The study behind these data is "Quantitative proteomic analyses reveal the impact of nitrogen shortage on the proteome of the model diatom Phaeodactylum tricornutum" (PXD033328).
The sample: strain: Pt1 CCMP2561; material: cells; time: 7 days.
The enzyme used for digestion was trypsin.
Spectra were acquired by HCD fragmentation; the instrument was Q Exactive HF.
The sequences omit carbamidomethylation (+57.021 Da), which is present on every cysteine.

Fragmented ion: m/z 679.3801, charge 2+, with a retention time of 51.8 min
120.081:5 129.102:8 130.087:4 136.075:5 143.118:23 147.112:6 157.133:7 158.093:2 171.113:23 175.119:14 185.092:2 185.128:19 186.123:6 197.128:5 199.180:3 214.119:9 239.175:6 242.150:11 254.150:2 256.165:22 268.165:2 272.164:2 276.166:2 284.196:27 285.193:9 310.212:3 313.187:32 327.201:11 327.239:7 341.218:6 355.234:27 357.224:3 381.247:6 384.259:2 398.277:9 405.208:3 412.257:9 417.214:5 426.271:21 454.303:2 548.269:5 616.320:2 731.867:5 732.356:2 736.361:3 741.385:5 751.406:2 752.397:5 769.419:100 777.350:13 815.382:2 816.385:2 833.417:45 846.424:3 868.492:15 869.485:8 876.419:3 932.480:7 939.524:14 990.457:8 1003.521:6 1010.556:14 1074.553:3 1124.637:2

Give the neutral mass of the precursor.
First m/z − 1.00728, then × 2: 1356.746 Da.

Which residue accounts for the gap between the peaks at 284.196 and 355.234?
Delta = 71.038; match: alanine (A) (residue mass 71.037).

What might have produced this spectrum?
AVIAAVPSVEM[+15.9949]VR (near certain, 99%)

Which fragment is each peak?
143.12: a2, 158.09: y1-NH3, 171.11: b2, 175.12: y1, 242.15: internal AAV, 256.17: internal IAA, 268.17: internal AVP, 284.20: b3, 327.24: a4, 355.23: b4, 357.22: y3-CH4SO, 398.28: a5, 417.21: y7^2, 426.27: b5, 736.36: y6, 769.42: y7-CH4SO, 816.39: y7-NH3, 833.42: y7, 868.49: y8-CH4SO, 932.48: y8, 939.52: y9-CH4SO, 1003.52: y9, 1010.56: y10-CH4SO, 1074.55: y10

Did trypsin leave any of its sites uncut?
None.